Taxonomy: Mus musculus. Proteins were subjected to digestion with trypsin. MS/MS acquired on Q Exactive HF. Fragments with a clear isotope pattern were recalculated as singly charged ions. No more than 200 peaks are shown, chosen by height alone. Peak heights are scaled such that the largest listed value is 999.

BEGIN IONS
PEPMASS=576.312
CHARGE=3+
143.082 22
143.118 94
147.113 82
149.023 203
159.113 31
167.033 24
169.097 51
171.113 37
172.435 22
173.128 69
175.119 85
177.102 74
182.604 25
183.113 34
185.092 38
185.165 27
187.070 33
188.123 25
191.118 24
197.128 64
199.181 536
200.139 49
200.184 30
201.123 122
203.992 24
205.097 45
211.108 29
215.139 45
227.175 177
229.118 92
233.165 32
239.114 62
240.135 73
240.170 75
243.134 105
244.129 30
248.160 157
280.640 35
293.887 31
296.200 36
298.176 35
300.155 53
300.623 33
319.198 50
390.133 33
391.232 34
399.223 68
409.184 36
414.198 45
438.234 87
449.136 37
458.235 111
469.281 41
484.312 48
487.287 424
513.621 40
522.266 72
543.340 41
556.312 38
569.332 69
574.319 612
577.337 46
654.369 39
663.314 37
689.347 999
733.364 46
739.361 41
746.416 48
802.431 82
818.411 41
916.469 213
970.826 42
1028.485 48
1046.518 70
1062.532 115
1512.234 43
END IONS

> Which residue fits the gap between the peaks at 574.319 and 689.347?
The separation is 115.028, consistent with aspartate (D) at residue mass 115.027.

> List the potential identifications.
LLEGVGLENLDSPAATK [almost certain, 99%]

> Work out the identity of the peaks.
y7 at 689.347; y6 at 574.319; a2 at 199.181; y5 at 487.287; y9 at 916.469; b2 at 227.175; y2 at 248.160; internal LD-CO at 201.123; internal LE at 243.134; internal GL-CO at 143.118; internal LD at 229.118; y1 at 147.113; y8 at 802.431; internal PAA at 240.135; b6 at 569.332; internal LEGV at 399.223; internal LEG at 300.155; internal PA at 169.097; y3 at 319.198; y10-NH3 at 1028.485; internal LE-CO at 215.139; internal GLEN at 414.198; y5-H2O at 469.281; y6-H2O at 556.312; internal SP at 185.092; internal GL at 171.113; internal EG at 187.070; internal AAT at 244.129; a2 isotope at 200.184; internal AA at 143.082

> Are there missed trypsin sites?
No missed cleavages.

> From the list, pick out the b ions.
b2 and b6.